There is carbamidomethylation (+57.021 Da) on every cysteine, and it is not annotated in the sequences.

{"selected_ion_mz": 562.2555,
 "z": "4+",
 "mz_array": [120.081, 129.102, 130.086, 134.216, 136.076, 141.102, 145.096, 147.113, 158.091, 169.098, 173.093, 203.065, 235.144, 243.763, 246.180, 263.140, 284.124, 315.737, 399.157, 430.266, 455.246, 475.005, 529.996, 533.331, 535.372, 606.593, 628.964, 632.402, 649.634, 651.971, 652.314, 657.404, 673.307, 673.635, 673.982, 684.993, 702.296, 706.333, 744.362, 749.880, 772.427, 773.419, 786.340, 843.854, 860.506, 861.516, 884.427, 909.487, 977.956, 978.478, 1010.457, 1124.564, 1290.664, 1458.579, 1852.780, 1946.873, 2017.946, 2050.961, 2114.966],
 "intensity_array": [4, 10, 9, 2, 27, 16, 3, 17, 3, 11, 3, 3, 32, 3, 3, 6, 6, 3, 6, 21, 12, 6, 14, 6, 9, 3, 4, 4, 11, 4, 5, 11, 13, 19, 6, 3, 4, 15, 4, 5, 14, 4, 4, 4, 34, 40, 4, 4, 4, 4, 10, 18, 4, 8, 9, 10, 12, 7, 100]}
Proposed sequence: MPADDAM(+15.99)AHAYFHDLNPSVK 60%; else M(+15.99)PADDAMAHAYFHDLNPSVK 40%
Same sequence; the site is what is uncertain.
Observed mass: 2244.993 Da
Peak assignments for the leading candidate: 147.11 -> y1; 246.18 -> y2; 430.27 -> y4; 657.40 -> y6; 772.43 -> y7; 909.49 -> y8; 455.25 -> y8++; 1290.66 -> y11; 749.88 -> y13++; 1946.87 -> y17; 649.63 -> y17+++; 2017.95 -> y18; 673.31 -> y18+++; 2114.97 -> y19; 129.10 -> y1-H2O; 130.09 -> y1-NH3; 141.10 -> int PA-CO; 169.10 -> int PA; 284.12 -> int PAD; 399.16 -> int PADD; 120.08 -> F immonium; 136.08 -> Y immonium; 673.64 -> y18+++ iso1

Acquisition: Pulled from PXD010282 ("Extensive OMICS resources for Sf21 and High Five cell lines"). Organisms in this study: Spodoptera frugiperda and Trichoplusia ni. Conditions of this sample: strain: High Five; material: cells; extract: tryptic peptides, high pH reversed-phase prefractionated; method: MaxQuant Andromeda peak list, HCD FTMS. Digestion protease: trypsin. Charge deconvolution was applied to those fragments whose charge was readable.